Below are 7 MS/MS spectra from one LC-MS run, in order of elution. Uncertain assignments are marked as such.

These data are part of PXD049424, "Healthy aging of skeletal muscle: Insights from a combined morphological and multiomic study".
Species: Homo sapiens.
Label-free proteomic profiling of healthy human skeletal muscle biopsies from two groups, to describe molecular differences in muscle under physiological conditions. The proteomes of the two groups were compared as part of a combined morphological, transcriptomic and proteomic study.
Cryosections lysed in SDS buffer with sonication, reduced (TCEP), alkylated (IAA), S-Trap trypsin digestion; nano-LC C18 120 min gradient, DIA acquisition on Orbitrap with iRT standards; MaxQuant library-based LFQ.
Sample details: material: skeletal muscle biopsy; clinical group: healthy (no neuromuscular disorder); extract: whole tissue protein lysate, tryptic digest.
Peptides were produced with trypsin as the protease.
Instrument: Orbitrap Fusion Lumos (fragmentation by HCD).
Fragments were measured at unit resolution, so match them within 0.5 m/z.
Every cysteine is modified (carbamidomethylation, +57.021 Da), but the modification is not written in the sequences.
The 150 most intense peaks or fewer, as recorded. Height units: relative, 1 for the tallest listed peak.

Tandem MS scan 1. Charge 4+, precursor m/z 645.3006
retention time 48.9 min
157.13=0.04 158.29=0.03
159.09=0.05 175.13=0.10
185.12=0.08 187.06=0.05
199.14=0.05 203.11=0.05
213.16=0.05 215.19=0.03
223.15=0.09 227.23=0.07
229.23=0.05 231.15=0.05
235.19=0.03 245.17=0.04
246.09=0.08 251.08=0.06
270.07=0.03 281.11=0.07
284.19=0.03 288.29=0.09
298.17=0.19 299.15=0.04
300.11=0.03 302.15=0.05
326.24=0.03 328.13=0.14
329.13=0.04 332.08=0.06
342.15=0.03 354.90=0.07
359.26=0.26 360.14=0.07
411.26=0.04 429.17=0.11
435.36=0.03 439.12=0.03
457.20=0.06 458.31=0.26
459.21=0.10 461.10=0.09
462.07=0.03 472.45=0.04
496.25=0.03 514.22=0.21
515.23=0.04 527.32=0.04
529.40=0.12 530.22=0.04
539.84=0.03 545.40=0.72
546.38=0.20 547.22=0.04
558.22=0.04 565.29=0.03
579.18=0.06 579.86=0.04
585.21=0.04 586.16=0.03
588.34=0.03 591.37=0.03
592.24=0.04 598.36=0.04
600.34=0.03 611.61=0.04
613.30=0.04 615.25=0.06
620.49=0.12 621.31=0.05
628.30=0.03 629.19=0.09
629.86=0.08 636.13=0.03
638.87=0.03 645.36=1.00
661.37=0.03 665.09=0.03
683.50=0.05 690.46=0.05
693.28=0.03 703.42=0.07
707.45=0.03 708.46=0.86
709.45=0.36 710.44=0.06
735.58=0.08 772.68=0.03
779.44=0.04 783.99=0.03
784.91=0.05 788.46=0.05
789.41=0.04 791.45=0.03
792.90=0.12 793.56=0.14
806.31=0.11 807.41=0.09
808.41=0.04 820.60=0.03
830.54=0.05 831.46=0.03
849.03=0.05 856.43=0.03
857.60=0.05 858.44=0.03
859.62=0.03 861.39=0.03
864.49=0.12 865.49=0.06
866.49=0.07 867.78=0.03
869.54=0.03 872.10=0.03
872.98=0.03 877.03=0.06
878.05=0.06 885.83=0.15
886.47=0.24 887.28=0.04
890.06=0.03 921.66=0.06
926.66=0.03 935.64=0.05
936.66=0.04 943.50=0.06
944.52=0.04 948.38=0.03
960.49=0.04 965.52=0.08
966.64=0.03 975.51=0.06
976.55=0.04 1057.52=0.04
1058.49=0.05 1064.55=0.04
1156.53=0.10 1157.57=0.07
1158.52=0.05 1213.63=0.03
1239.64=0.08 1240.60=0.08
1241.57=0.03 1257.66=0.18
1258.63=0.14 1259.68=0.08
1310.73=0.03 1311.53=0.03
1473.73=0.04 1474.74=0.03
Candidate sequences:
1. CHYMTIHNVTPDDEGVYSVIAR isolated at M+1 (0.85)
2. anything else (0.15)
Backbone bonds with an ion: 18 of 21
Ion assignments:
708.46,y6
545.40,y5
709.45,y6 M+1
359.26,y3
458.31,y4
546.38,y5 M+1
298.17,b2
1257.66,b10
885.83,b15 2+
1258.63,b10 M+1
864.49,y8
529.40,b8 2+
792.90,b13 2+
806.31,b6
1156.53,b9
459.21,y4 M+1
175.13,y1
461.10,b3
629.19,y17 3+ or b10 2+
1240.60,b10-NH3
246.09,y2
735.58,b12 2+
1239.64,b10-H2O
360.14,y3 M+1
354.90,y6 2+
865.49,y8 M+1
975.51,y9-H2O
690.46,y6-H2O
527.32,y5-H2O
157.13,y1-H2O
1057.52,b8
592.24,b4
1241.57,b10-NH3 M+1
693.28,b5
462.07,b3 M+1

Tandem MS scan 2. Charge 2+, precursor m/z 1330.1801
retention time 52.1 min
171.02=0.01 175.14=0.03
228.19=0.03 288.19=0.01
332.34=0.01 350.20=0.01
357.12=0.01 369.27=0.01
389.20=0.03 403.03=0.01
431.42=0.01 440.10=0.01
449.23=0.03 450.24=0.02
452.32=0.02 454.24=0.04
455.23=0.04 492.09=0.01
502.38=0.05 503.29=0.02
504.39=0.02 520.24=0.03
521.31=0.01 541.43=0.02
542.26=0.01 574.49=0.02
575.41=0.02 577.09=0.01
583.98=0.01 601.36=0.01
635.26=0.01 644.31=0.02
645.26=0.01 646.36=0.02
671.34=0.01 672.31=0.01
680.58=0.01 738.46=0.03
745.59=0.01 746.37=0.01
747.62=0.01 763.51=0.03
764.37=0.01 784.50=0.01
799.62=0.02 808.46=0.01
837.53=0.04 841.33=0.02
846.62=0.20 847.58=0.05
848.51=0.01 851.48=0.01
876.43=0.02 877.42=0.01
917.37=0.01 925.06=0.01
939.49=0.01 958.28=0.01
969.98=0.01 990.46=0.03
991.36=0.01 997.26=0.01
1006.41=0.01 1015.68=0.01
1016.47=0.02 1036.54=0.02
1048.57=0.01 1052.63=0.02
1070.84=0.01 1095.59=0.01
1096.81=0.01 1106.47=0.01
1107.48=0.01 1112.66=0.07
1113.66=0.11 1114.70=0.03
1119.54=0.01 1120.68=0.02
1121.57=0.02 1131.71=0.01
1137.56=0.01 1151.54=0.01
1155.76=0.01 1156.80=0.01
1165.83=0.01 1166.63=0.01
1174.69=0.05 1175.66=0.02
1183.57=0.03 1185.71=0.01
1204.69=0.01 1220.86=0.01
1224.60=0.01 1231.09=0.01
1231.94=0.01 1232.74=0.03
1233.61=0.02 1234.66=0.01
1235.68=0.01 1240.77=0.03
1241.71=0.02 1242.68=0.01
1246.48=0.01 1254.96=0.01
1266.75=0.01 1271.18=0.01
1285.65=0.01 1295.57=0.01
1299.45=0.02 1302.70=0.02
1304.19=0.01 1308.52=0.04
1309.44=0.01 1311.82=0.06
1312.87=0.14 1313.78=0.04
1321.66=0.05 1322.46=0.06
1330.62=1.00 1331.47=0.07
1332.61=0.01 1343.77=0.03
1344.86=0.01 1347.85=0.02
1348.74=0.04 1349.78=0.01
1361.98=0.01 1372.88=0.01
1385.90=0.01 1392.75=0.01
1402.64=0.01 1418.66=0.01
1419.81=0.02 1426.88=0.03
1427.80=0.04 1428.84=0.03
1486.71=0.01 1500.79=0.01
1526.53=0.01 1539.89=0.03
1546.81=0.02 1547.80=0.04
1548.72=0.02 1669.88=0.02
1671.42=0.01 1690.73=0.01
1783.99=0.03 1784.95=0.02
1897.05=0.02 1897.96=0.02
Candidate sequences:
1. TPLHANELNEIDAQ(+0.98)PGGYHVLTLR (0.40)
2. TPLHANELN(+0.98)EIDAQPGGYHVLTLR (0.40)
3. anything else (0.20)
Ion assignments (best match):
1312.87,y12
1112.66,y10
502.38,y4
1174.69,y21 2+
1547.80,b14
1313.78,y12 M+1
1427.80,y13
1232.74,b11
520.24,b5
990.46,b9
738.46,y6
1783.99,y16
449.23,b4
1428.84,y13 M+1
175.14,y1
389.20,y3
763.51,b7
1233.61,b11 M+1
1784.95,y16 M+1
1897.05,y17
876.43,b8
1548.72,b14 M+1
1669.88,y15
1897.96,y17 M+1
503.29,y4 M+1
1241.71,y11
764.37,b7 M+1
601.36,y5
288.19,y2
1224.60,y11-NH3
1119.54,b10
991.36,b9 M+1
1242.68,y11 M+1
1015.68,y9
746.37,b7-NH3
431.42,b4-H2O
877.42,b8 M+1
1204.69,a11
1418.66,b13
521.31,b5 M+1
1095.59,y10-NH3

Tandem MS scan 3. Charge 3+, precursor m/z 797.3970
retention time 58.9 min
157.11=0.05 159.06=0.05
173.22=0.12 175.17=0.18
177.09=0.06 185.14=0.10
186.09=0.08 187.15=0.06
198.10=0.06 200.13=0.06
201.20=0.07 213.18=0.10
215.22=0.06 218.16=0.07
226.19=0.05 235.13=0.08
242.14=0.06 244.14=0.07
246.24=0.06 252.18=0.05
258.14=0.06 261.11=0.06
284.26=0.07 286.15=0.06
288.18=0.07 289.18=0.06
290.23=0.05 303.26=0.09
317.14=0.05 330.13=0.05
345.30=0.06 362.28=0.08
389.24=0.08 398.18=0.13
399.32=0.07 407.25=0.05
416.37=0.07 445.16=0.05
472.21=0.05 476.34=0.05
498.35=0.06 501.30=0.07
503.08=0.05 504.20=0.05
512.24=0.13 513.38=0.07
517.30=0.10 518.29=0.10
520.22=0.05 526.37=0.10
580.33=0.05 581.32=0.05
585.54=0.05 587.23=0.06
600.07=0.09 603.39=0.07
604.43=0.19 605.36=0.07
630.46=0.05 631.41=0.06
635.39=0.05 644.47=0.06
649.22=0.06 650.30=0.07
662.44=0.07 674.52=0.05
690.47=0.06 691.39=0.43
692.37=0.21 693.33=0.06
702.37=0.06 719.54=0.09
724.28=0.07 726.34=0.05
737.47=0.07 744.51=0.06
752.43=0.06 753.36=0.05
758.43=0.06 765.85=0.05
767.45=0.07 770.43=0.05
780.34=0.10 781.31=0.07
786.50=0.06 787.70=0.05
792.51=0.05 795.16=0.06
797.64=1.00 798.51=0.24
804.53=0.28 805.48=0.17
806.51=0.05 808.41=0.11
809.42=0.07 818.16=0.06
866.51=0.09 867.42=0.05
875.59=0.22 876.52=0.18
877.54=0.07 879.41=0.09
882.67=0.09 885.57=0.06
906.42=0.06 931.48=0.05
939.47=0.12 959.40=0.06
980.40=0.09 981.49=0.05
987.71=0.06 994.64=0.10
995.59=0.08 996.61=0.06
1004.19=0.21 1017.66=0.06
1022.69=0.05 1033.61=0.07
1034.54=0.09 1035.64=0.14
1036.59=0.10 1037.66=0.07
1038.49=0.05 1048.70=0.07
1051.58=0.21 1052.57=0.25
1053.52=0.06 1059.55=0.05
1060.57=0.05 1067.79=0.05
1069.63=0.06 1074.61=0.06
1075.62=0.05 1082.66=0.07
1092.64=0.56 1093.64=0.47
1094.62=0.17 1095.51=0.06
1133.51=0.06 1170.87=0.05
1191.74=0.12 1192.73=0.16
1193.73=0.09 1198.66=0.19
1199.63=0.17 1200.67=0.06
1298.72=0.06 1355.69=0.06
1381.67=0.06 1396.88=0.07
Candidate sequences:
1. FLHNPDAAQGFVGCALSSTIQR isolated at M+1 (0.90)
Backbone bonds with an ion: 15 of 21
Ion assignments:
1092.64,y10
1093.64,y10 M+1
691.39,y6
804.53,y7
875.59,y8
1051.58,b10
692.37,y6 M+1
1198.66,b11
604.43,y5
175.17,y1
805.48,y7 M+1
1199.63,b11 M+1
1035.64,y9
512.24,b4
398.18,b7 2+ or b3
1191.74,y11
517.30,y4
994.64,b9
526.37,b10 2+
1036.59,y9 M+1
303.26,y2
1034.54,b10-NH3
600.07,b11 2+
866.51,b8
995.59,b9 M+1
605.36,y5 M+1
1033.61,b10-H2O
416.37,y3
786.50,y7-H2O
1074.61,y10-H2O
867.42,b8 M+1

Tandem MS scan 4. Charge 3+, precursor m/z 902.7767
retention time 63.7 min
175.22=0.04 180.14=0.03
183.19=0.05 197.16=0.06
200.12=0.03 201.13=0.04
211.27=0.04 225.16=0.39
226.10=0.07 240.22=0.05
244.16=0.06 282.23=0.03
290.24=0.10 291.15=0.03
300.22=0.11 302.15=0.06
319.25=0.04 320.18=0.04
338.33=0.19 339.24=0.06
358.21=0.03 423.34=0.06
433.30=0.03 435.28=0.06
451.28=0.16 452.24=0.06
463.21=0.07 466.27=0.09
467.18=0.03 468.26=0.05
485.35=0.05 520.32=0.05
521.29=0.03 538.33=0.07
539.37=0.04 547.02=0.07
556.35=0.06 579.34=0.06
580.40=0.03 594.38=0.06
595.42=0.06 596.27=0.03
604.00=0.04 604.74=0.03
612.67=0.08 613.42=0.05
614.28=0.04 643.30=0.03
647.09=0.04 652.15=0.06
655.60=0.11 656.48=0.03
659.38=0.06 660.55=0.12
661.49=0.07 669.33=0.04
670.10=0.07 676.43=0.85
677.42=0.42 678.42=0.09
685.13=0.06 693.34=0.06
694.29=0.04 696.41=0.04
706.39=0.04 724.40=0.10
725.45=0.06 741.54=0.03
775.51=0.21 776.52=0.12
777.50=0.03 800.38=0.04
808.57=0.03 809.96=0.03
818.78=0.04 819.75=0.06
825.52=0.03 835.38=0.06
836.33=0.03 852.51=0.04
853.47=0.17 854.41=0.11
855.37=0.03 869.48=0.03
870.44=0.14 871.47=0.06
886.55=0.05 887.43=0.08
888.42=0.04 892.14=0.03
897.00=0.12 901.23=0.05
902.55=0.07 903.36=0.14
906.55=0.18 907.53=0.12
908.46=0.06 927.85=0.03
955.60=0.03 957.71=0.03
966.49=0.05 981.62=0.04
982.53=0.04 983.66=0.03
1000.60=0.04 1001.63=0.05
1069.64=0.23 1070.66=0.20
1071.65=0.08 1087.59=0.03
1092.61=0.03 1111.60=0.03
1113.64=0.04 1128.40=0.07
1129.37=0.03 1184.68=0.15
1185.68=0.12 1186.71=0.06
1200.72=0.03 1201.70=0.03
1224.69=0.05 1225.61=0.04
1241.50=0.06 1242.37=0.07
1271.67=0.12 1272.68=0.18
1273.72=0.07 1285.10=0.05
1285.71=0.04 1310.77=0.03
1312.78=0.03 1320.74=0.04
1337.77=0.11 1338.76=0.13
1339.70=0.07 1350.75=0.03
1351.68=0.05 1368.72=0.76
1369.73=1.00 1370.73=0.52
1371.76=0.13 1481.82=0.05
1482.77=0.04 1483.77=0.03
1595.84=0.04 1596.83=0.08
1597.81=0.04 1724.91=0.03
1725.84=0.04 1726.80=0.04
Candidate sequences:
1. HSLLSGEEKEN(+0.98)LPSDYMVPIFSGR (0.85)
2. anything else (0.15)
Backbone bonds with an ion: 20 of 23
Ion assignments:
676.43,y6
1368.72,y12
677.42,y6 M+1
225.16,b2
1069.64,y9
775.51,y7
1070.66,y9 M+1
338.33,b3
906.55,y8
853.47,b8
451.28,b4
1184.68,y10
1338.76,b12
1271.67,y11
897.00,precursor-H2O 3+
907.53,y8 M+1
1185.68,y10 M+1
776.52,y7 M+1
854.41,b8 M+1
724.40,b7
290.24,y5 2+
466.27,y4
1596.83,y14
538.33,b5
1339.70,b12 M+1
452.24,b4 M+1
579.34,y5
725.45,b7 M+1
197.16,a2
659.38,y6-NH3
520.32,b5-H2O
966.49,b17 2+
1481.82,y13
1482.77,y13 M+1
319.25,y3
1725.84,y15
981.62,b9
1320.74,b12-H2O
1597.81,y14 M+1
175.22,y1
706.39,b7-H2O
1726.80,y15 M+1
467.18,y4 M+1
1092.61,b10-H2O
741.54,y13 2+
433.30,b4-H2O
580.40,y5 M+1

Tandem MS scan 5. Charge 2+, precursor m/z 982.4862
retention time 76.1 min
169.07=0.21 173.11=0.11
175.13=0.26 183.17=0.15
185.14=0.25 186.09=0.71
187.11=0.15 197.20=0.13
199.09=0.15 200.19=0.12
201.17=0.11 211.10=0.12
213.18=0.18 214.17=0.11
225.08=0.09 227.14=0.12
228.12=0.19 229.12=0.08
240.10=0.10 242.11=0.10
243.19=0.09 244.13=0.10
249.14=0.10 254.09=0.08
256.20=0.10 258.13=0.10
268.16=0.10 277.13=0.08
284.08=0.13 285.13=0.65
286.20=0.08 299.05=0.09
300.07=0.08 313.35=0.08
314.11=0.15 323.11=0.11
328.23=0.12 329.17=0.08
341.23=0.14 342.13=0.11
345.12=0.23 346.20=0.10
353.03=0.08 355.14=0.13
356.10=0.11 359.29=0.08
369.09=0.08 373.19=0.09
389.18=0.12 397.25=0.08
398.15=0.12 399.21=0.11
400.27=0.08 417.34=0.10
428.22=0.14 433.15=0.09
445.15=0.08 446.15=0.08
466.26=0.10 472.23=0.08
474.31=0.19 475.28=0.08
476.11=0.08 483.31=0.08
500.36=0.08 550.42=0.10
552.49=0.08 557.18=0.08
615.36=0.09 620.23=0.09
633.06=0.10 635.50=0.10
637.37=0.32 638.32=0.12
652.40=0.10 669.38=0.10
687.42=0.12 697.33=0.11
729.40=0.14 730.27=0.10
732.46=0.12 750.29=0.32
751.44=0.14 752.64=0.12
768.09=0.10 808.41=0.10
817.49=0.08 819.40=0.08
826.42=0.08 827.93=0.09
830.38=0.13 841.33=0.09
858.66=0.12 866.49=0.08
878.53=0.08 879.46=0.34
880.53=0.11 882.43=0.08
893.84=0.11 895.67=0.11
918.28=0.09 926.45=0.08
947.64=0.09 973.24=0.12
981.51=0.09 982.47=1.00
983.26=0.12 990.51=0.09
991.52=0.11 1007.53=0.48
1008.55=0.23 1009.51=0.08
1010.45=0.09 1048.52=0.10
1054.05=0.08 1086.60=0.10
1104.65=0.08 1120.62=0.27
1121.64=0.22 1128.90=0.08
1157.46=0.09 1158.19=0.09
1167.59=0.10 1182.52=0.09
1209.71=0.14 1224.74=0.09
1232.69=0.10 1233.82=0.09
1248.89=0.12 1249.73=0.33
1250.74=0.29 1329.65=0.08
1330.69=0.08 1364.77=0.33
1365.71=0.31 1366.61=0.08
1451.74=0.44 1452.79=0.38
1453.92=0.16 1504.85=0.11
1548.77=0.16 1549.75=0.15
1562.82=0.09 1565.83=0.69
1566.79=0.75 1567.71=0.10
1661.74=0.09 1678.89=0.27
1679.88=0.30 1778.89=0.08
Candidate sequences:
1. GQVLN(+0.98)SDELQELYEGLR (0.80)
2. GQVLNSDELQELYEGLR isolated at M+1 (0.05)
3. GQVLNSDELQ(+0.98)ELYEGLR (0.05)
Ion assignments (best match):
1566.79,y13
186.09,b2
285.13,b3
1007.53,y8
1451.74,y12
1452.79,y12 M+1
879.46,y7
1249.73,y10
1364.77,y11
637.37,y5
750.29,y6
1365.71,y11 M+1
1679.88,y14
1250.74,y10 M+1
1120.62,y9
175.13,y1
1008.55,y8 M+1
345.12,y3
1121.64,y9 M+1
169.07,b2-NH3
474.31,y4
1548.77,y13-H2O
751.44,y6 M+1
638.32,y5 M+1
328.23,y3-NH3
398.15,b4
687.42,a7
732.46,y6-H2O
880.53,y7 M+1
697.33,b7-H2O
1567.71,y13 M+1
268.16,b3-NH3
990.51,y8-NH3
826.42,b8-H2O
1778.89,y15
475.28,y4 M+1

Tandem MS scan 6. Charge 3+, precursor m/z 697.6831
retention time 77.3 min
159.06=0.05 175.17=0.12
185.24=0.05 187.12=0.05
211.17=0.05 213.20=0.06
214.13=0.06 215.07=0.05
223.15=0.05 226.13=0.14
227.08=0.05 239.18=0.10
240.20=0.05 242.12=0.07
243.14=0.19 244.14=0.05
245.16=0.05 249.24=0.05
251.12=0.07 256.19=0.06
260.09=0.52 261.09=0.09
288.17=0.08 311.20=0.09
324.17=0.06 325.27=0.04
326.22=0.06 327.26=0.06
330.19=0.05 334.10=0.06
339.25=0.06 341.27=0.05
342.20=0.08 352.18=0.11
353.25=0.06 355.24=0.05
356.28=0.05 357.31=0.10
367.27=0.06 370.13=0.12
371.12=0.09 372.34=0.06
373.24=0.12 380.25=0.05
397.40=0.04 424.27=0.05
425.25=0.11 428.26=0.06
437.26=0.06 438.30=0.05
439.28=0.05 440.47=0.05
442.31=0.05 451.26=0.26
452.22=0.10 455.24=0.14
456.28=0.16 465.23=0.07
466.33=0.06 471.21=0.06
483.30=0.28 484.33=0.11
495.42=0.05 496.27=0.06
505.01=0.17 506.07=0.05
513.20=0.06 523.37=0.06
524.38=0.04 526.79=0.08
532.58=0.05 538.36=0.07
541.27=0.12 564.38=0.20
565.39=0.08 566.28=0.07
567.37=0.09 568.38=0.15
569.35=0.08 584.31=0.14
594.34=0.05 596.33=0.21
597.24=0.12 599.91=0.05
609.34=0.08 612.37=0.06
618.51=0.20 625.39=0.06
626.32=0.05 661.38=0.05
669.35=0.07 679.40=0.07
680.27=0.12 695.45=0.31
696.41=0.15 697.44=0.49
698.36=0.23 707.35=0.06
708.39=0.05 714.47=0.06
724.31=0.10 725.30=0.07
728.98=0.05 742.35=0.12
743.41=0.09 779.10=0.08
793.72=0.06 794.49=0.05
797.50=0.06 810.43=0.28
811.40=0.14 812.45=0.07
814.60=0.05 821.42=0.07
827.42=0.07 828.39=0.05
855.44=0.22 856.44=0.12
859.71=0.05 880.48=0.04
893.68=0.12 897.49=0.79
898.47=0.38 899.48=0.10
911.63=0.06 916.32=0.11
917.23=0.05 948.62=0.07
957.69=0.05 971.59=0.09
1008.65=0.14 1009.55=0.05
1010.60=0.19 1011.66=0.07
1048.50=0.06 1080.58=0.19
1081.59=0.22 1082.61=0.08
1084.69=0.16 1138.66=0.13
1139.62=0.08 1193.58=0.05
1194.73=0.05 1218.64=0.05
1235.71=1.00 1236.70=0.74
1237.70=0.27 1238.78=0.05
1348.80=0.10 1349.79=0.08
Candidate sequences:
1. MQIMTHLPGAISDMIYIR isolated at M+1 (0.90)
Backbone bonds with an ion: 14 of 17
Ion assignments:
1235.71,y11
897.49,y7
1236.70,y11 M+1
260.09,b2
898.47,y7 M+1
695.45,y5
810.43,y6
451.26,y3
1081.59,y9
855.44,b7
618.51,y11 2+
564.38,y4
243.14,b2-NH3
1010.60,y8
1080.58,b10
696.41,y5 M+1
811.40,y6 M+1
226.13,y3 2+
1138.66,y10
373.24,b3
175.17,y1
742.35,b6
856.44,b7 M+1
916.32,y16 2+
1348.80,y12
452.22,y3 M+1
724.31,b6-H2O
1082.61,y9 M+1
1139.62,y10 M+1
565.39,y4 M+1
288.17,y2
1349.79,y12 M+1
1011.66,y8 M+1
242.12,b2-H2O
355.24,b3-H2O
1193.58,b11
880.48,y7-NH3

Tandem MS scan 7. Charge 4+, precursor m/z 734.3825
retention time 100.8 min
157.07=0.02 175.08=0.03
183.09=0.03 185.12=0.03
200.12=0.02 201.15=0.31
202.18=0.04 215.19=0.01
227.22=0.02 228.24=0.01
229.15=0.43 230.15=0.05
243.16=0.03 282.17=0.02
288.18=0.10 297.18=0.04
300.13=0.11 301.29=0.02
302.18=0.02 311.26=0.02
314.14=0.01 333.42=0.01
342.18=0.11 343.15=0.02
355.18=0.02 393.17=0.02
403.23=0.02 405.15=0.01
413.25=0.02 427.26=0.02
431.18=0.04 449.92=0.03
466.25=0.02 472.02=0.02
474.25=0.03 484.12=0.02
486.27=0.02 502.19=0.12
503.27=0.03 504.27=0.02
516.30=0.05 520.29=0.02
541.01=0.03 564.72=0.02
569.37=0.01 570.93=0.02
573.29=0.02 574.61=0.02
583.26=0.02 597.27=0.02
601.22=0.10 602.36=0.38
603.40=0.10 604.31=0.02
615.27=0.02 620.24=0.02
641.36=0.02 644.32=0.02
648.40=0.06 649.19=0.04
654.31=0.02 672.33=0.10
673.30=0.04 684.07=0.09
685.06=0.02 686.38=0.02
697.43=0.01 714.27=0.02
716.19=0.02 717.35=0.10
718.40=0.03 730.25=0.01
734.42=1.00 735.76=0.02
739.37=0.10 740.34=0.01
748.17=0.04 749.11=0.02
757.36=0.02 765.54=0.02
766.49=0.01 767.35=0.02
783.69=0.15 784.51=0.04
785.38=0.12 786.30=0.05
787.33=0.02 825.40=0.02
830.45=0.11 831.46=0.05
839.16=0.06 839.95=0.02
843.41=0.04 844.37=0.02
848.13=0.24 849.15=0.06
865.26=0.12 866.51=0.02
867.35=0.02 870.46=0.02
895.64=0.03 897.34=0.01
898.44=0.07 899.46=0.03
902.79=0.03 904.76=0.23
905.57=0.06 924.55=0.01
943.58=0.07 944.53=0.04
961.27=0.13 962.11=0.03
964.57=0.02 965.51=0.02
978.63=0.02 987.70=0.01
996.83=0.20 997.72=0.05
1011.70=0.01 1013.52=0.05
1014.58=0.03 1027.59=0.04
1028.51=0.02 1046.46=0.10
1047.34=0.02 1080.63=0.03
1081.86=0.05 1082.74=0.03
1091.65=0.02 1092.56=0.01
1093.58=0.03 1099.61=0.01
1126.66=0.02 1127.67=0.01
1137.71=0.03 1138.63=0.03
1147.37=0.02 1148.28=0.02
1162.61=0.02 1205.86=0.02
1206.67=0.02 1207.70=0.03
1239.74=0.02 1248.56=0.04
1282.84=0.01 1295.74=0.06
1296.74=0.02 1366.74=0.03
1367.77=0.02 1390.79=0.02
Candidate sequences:
1. DLLPSDMAVALLEAQAGTGHIIDPATSAR isolated at M+1 (0.85)
2. anything else (0.15)
Backbone bonds with an ion: 21 of 28
Ion assignments:
229.15,b2
602.36,y6
201.15,a2
848.13,y17 2+
904.76,y18 2+
996.83,y20 2+
783.69,y16 2+
961.27,y19 2+
830.45,y8
342.18,b3
603.40,y6 M+1
717.35,y7
739.37,y15-NH3 2+ or y15-H2O 2+
1046.46,y21 2+
684.07,y14 2+
943.58,y9
1295.74,y13
648.40,y13 2+
1081.86,y22 2+
1013.52,b10
831.46,y8 M+1
1248.56,y25 2+
944.53,y9 M+1
843.41,b8
748.17,y15 2+
1137.71,y11
1080.63,y10
175.08,y1
1138.63,y11 M+1
1366.74,y14
718.40,y7 M+1
1014.58,b10 M+1
1367.77,y14 M+1
844.37,b8 M+1
641.36,b6
1296.74,y13 M+1
1126.66,b11
825.40,b8-H2O
1127.67,b11 M+1